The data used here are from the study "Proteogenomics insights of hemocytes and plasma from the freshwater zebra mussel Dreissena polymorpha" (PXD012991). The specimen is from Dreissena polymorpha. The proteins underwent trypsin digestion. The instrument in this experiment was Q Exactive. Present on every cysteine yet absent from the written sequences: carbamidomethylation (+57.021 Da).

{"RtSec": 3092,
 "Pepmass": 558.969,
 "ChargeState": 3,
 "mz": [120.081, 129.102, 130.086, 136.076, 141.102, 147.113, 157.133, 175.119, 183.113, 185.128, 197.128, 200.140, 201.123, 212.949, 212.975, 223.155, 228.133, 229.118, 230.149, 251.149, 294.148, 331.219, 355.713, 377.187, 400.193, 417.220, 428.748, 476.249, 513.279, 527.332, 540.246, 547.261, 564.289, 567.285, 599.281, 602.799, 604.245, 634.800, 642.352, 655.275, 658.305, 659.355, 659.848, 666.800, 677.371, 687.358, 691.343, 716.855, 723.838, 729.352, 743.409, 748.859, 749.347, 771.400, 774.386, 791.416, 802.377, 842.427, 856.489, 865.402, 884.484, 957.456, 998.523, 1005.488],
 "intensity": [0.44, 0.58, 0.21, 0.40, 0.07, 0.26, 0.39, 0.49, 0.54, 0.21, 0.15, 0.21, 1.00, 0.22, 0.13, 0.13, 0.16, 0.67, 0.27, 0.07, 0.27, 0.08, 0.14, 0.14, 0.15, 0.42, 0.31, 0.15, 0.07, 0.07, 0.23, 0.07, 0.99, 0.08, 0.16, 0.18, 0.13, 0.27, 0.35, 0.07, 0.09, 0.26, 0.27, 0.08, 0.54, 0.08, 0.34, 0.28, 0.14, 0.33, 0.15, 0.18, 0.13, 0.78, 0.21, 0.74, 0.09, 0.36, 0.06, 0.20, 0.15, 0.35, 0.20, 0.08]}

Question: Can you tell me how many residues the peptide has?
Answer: 13 residues.

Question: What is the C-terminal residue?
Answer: R, that is, arginine.

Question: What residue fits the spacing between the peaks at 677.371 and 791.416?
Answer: Gap 114.045: asparagine (N), residue mass 114.043.

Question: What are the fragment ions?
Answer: 175.119 (y1 +R); 417.220 (y3 +NQ); 564.289 (y4 +F); 677.371 (y5 +L); 791.416 (y6 +N); 527.332 (b4); 642.352 (b5 +D); 771.400 (b6 +E); 884.484 (b7 +I); 998.523 (b8 +N); 400.193 (y3-NH3); 547.261 (y4-NH3); 774.386 (y6-NH3); 743.409 (a6); 856.489 (a7); 120.081 (imm F)

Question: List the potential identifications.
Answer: KRLEDEINLFNQR
Chance of being right: 0.99
Runners-up: nothing close